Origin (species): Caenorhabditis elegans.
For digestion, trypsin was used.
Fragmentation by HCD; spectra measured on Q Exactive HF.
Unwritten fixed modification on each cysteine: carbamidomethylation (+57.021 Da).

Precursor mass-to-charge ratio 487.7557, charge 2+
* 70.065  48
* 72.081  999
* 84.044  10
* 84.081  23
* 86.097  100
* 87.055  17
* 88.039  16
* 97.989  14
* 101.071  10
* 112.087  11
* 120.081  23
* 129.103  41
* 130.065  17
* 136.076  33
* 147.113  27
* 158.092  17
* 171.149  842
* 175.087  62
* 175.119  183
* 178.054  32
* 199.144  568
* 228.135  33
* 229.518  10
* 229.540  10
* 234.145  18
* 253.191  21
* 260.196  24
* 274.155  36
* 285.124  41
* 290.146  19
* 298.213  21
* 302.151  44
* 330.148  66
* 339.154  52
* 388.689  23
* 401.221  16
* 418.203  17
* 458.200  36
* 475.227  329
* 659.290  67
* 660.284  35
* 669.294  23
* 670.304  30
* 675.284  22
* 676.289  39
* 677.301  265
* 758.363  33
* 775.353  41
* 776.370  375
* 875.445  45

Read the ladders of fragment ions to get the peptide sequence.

Precursor: m/z 487.7557; charge: 2+; neutral mass: 973.497 Da.

Take water plus a proton (19.018) as the start and read the y series from the C-terminus:
y1 175.119: +156.101 = R
y2 290.146: +115.027 = D
y3 418.203: +128.057 = Q
y4 475.227: +57.024 = G
y? 677.301: +202.074 = a gap (could be A + M, or D + S, in either order)
y? 776.370: +99.069 = V
y? 875.445: +99.075 = V
Gap between the last y ion and the whole peptide (MH+): 99.06 = V

Beginning at a proton (1.007), read the b ions from the N-terminus:
b2 199.144: +198.137 = tentatively V + V
b3 298.213: +99.069 = V

Combined: VVV[202.074]GQDR. These steps give only the mass of each gap.

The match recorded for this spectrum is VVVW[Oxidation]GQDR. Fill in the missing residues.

The gap of 202.074 is W[Oxidation], calculated 202.074.
Total: 973.498 Da calculated, 973.497 Da from the precursor.

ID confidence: very likely
Peaks accounted for:
  72.081 imm. V
  84.044 imm. Q-NH3
  88.039 imm. D
  101.071 imm. Q
  112.087 imm. R-NH3
  158.092 y1-NH3
  171.149 a2
  175.119 y1
  199.144 b2
  274.155 VW[Oxidation]-CO internal
  290.146 y2
  298.213 b3
  302.151 VW[Oxidation] internal
  330.148 y5-H2O 2+
  339.154 y5 2+
  388.689 y6 2+
  401.221 VVW[Oxidation] internal
  418.203 y3
  458.200 y4-NH3
  475.227 y4
  659.290 y5-H2O
  677.301 y5
  758.363 y6-H2O
  776.370 y6
  875.445 y7